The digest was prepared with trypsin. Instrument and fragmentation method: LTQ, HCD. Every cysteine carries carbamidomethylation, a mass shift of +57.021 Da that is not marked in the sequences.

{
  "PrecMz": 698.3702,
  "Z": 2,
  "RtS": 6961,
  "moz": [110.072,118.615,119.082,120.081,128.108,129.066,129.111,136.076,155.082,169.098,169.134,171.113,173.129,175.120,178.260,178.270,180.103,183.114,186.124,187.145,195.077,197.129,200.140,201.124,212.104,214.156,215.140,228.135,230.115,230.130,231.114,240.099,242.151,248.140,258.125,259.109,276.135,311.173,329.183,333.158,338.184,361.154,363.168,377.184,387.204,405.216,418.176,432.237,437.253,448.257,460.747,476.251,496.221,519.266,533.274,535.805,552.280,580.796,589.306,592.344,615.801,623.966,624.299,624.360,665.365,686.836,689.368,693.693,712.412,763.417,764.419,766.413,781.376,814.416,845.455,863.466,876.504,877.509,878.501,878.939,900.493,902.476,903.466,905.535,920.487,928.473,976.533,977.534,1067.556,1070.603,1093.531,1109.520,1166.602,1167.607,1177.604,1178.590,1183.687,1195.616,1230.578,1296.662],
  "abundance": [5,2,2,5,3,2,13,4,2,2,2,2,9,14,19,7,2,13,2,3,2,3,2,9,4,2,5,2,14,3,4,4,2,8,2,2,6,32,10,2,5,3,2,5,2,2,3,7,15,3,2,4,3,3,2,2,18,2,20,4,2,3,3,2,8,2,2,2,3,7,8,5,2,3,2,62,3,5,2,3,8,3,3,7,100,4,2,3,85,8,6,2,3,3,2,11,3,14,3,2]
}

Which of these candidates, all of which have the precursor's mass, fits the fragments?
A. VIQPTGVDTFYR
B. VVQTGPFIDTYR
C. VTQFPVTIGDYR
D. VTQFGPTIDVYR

D, i.e. VTQFGPTIDVYR.

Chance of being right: 99%
Ions assigned: 120.081 immonium F, 136.076 immonium Y, 155.082 internal GP, 173.129 a2+, 175.120 y1+, 183.114 b2-H2O+, 187.145 internal TI-CO, 197.129 internal TI-H2O, 201.124 b2+, 212.104 internal TQ-H2O, 215.140 internal TI, 230.115 internal TQ, 248.140 internal QF-CO, 276.135 internal QF, 311.173 b3-H2O+, 329.183 b3+, 333.158 internal QFG, 338.184 y2+, 377.184 internal TQF, 432.237 y7++, 437.253 y3+, 448.257 a4+, 460.747 y8++, 476.251 b4+, 533.274 b5+, 552.280 y4+, 589.306 y10-H2O++, 665.365 y5+, 689.368 parent-H2O++, 766.413 y6+, 845.455 y7-H2O+, 863.466 y7+, 902.476 y8-H2O+, 903.466 y8-NH3+, 920.487 y8+, 1067.556 y9+, 1177.604 y10-H2O+, 1178.590 y10-NH3+, 1195.616 y10+, 1296.662 y11+